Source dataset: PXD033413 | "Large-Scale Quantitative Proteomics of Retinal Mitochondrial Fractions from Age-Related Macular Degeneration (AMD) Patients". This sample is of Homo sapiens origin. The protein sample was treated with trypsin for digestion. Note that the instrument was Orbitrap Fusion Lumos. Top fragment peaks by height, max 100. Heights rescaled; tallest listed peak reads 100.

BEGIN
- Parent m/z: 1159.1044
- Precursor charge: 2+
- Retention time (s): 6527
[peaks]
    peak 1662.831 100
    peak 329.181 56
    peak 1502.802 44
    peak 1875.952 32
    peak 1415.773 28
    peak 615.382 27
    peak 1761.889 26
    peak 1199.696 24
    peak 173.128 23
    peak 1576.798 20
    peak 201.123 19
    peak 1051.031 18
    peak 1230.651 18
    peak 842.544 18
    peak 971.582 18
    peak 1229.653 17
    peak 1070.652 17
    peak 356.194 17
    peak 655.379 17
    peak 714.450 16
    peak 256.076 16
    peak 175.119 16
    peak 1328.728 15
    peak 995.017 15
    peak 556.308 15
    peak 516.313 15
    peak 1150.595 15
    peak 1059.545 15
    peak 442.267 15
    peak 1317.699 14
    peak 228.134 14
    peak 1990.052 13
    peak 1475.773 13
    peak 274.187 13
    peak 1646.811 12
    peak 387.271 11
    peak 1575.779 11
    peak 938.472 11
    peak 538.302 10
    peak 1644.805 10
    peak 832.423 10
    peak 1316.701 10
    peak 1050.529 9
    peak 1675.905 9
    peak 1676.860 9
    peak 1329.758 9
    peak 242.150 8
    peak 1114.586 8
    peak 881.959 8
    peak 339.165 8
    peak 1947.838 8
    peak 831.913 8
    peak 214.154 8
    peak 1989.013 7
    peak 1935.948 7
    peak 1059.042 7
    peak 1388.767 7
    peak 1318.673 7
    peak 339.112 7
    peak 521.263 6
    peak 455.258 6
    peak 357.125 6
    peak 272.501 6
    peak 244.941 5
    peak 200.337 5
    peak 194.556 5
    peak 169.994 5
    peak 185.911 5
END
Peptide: TVQLNVC[Carbamidomethyl]SSEEVEKVVEIVR
Confidence in the match: 0.99
PTMs: carbamidomethylation on C7
Error: -2.3 ppm
Share of listed intensity explained: 71%
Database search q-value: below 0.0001
Source protein: D-beta-hydroxybutyrate dehydrogenase, mitochondrial (BDH1, Q02338)
Species: Homo sapiens
Assignments:
173.128,a2
175.119,y1
201.123,b2
214.154,int(QL-CO)
228.134,int(VQ)
242.150,int(QL)
274.187,y2
329.181,b3
356.194,int(QLN)
387.271,y3
442.267,b4
455.258,int(VQLN)
516.313,y4
538.302,b5-H2O
556.308,b5
615.382,y5
655.379,b6
714.450,y6
831.913,y14^2
842.544,y7
938.472,y16^2
971.582,y8
995.017,y17^2
1050.529,y18-NH3^2
1051.031,y18-NH3^2 13C
1059.042,y18^2
1059.545,y18^2 13C
1070.652,y9
1150.595,precursor-NH3^2
1199.696,y10
1328.728,y11
1415.773,y12
1502.802,y13
1662.831,y14
1761.889,y15
1875.952,y16
1989.013,y17